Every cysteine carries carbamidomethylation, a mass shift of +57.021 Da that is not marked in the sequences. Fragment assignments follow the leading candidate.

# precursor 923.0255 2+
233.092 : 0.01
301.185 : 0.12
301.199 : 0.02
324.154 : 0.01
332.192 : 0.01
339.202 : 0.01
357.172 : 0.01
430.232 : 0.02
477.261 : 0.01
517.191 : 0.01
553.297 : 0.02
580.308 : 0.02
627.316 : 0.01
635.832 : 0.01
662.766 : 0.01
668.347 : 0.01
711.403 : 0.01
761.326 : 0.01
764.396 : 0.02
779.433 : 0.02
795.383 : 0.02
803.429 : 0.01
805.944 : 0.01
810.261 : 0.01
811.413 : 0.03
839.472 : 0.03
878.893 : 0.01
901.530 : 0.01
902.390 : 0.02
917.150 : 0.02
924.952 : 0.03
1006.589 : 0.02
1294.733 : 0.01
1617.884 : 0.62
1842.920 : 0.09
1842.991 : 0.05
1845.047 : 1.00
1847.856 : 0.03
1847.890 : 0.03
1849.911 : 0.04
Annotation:
- y3, 301.185
- PPE internal, 324.154
- IPQ internal, 339.202
- y4, 430.232
- y8, 839.472
- b10, 1006.589
- y13, 1294.733
- y16, 1617.884
- precursor, 1845.047
Leading candidate: KVPPEALASIPQIAEPGK - high, 90%
Chemical formula: C84H141N21O25
Intensity explained: 73%
Protein match: Lon protease (lon, B8GX12)
Organism: Caulobacter vibrioides
Neutral mass: 1844.036 Da
Residues the ladder does not order: K1-V2, P3-E5, A6-I10, P11-A14, P16-K18

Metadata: Taxon: Caulobacter vibrioides NA1000. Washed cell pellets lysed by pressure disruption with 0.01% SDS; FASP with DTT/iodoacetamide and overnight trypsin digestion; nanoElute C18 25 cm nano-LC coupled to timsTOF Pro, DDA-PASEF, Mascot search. Experimental condition: strain: NA1000; material: whole cells. Protein cleavage by trypsin. MS instrument: timsTOF Pro.